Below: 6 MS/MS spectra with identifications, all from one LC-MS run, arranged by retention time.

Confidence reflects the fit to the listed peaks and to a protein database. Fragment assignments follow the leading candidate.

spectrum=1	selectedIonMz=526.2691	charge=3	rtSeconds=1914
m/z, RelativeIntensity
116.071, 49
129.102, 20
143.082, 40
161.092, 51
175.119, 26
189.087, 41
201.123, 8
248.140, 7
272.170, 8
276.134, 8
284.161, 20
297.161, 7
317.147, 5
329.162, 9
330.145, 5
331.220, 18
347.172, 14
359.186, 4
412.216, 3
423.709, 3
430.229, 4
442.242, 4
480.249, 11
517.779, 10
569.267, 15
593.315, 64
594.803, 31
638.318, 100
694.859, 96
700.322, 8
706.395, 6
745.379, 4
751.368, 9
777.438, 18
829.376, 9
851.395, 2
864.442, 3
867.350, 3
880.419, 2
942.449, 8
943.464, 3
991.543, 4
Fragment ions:
  161.092 a2
  175.119 y1
  189.087 b2
  201.123 int(LS)
  284.161 b3-H2O
  317.147 int(STQ)
  331.220 y2
  359.186 y5^2+
  423.709 y6^2+
  430.229 int(LSTQ)
  480.249 y7^2+
  594.803 y9^2+
  638.318 y10^2+
  694.859 y11^2+
  745.379 y12^2+
  829.376 y6-NH3
Sequence: STLSTQLEEQERR
Probability: 99%

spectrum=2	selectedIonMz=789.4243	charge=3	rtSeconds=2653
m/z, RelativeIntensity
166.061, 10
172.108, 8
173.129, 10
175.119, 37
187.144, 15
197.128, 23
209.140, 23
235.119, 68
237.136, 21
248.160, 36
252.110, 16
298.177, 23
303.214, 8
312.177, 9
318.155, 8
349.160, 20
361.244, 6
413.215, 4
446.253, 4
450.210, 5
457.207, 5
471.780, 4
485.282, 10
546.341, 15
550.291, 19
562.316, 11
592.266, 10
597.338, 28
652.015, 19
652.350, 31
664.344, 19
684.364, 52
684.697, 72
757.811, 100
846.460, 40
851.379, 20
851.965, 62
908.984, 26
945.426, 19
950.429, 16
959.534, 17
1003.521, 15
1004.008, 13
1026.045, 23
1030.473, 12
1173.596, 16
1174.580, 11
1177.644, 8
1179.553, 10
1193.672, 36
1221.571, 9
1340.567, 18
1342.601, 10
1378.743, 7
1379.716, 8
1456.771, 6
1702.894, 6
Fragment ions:
  187.144 a2
  197.128 b2-H2O
  248.160 y2
  298.177 b3-H2O
  349.160 int(PHN)
  361.244 y3
  413.215 int(VQGQ)
  450.210 int(TPHN)
  550.291 b5
  562.316 y5
  597.338 y11^2+
  652.350 y12-H2O^2+
  664.344 b6
  684.364 y19^3+
  684.697 y19^3+ isotope
  846.460 y8
  851.965 y16^2+
  908.984 y17^2+
  959.534 y9
  1003.521 b19^2+
  1026.045 y19^2+
  1173.596 b11
  1193.672 y11
  1378.743 y13
  1702.894 y16
Sequence: ITTPHNPVQGQPHLNGISNITK
Probability: 90%

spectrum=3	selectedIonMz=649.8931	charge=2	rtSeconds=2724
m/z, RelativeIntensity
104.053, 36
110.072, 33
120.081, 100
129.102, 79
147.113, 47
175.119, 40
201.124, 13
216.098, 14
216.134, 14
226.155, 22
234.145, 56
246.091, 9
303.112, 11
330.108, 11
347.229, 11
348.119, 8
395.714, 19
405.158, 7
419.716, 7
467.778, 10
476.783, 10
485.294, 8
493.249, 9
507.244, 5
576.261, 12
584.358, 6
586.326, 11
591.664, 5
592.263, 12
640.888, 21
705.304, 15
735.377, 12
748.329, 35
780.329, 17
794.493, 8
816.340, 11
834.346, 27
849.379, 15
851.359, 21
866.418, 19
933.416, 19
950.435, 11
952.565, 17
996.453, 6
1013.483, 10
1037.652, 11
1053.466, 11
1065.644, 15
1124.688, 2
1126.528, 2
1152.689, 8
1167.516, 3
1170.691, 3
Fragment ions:
  129.102 y1-H2O
  147.113 y1
  216.098 b2
  216.134 y2-H2O
  234.145 y2
  347.229 y3
  467.778 b9-H2O^2+
  476.783 b9^2+
  584.358 b5
  640.888 prec-H2O^2+
  794.493 b7
  952.565 b9
  1037.652 a10
  1065.644 b10
  1124.688 a11
  1152.689 b11
Sequence: SQVRLPLGTLSK
Probability: 99%

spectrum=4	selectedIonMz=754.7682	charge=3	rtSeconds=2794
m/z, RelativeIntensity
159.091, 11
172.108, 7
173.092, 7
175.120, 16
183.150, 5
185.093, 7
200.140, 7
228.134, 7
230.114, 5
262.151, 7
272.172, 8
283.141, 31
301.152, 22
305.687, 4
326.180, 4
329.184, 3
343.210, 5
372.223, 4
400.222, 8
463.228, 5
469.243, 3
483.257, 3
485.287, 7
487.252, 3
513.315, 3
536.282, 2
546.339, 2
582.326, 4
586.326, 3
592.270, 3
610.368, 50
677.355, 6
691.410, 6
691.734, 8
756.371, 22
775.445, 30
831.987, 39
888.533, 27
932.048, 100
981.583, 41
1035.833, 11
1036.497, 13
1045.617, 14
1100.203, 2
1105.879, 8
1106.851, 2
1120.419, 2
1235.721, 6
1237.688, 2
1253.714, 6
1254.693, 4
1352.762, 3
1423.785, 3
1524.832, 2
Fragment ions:
  172.108 y3^2+
  173.092 b2
  175.120 y1
  200.140 int(QV-CO)
  228.134 int(QV)
  230.114 int(TQ)
  283.141 b3-H2O
  301.152 b3
  305.687 y6^2+
  326.180 y3-NH3
  329.184 int(TQV)
  343.210 y3
  372.223 a4
  400.222 b4
  469.243 b5-H2O
  487.252 b5
  513.315 y5
  582.326 b6-H2O
  610.368 y6
  775.445 y15^2+
  831.987 y16^2+
  888.533 y17^2+
  932.048 y18^2+
  981.583 y19^2+
  1045.617 y20^2+
  1235.721 y12
  1352.762 b13
  1423.785 b14
  1524.832 b15
Sequence: ATQVSLLSARPEVATKPAVPAR
Probability: 99%

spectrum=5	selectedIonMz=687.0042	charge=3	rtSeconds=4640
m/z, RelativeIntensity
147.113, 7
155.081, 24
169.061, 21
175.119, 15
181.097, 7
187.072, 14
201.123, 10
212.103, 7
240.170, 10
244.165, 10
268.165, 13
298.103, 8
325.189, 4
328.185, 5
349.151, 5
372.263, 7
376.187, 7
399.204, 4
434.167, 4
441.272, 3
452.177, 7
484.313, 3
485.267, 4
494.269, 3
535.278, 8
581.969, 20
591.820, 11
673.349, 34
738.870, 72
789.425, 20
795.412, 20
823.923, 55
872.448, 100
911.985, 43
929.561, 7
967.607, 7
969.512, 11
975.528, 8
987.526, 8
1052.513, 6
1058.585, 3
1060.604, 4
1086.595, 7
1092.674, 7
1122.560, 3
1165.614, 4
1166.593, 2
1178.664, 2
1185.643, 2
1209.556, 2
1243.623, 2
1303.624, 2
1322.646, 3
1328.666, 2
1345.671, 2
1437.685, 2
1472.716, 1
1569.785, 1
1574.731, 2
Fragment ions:
  155.081 int(PG)
  169.061 b2-H2O
  175.119 y1
  187.072 b2
  268.165 int(PGI)
  298.103 b3-H2O
  399.204 int(PGIM)
  452.177 b5-H2O
  535.278 y8^2+
  581.969 y14^3+
  591.820 y9^2+
  673.349 y10^2+
  738.870 y11^2+
  795.412 y12^2+
  823.923 y13^2+
  872.448 y14^2+
  1052.513 y8-NH3
  1165.614 y9-NH3
  1328.666 y10-NH3
Sequence: EGEPGIMYLTTMELYRR
Probability: 99%

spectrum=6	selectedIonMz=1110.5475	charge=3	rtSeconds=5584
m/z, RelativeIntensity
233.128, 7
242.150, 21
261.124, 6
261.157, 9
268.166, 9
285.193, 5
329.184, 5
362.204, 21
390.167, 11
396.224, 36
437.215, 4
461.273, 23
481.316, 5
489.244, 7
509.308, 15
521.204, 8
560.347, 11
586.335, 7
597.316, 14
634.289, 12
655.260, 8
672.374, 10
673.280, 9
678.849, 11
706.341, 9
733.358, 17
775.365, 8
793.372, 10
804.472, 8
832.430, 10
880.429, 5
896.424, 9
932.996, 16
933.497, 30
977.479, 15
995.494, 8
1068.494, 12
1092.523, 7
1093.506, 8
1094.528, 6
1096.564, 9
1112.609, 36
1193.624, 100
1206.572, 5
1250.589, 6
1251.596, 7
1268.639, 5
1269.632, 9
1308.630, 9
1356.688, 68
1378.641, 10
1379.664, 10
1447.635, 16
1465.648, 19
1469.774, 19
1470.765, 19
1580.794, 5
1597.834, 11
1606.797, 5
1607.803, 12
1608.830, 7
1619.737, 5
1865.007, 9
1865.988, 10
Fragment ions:
  233.128 int(YP-CO)
  242.150 b2
  261.124 int(YP)
  261.157 y2
  268.166 int(PGL)
  329.184 b3
  362.204 y3
  390.167 int(PYE)
  396.224 int(PGLQ)
  461.273 y4
  509.308 int(PGLQI)
  521.204 int(PYEM)
  560.347 y5
  597.316 y10^2+
  634.289 int(PYEML)
  672.374 int(PGLQIY)
  678.849 y11^2+
  706.341 b6
  733.358 int(PYEMLV)
  775.365 b7-H2O
  793.372 b7
  804.472 y7
  932.996 y16^2+
  933.497 y8
  1096.564 y9
  1193.624 y10
  1356.688 y11
  1447.635 b15-H2O
  1465.648 b15
  1469.774 y12
  1470.765 y12 isotope
  1580.794 y13-NH3
  1597.834 y13
  1619.737 b17
  1865.007 y16
Sequence: LQSTEFSPSGSEAGSPGLQIYPYEMLVVTNK
Probability: 99%

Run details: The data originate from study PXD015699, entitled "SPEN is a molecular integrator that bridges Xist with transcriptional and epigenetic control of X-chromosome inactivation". This sample is of Mus musculus origin. Cleaved with trypsin. The instrument was Q Exactive HF-X, and the fragmentation method was HCD.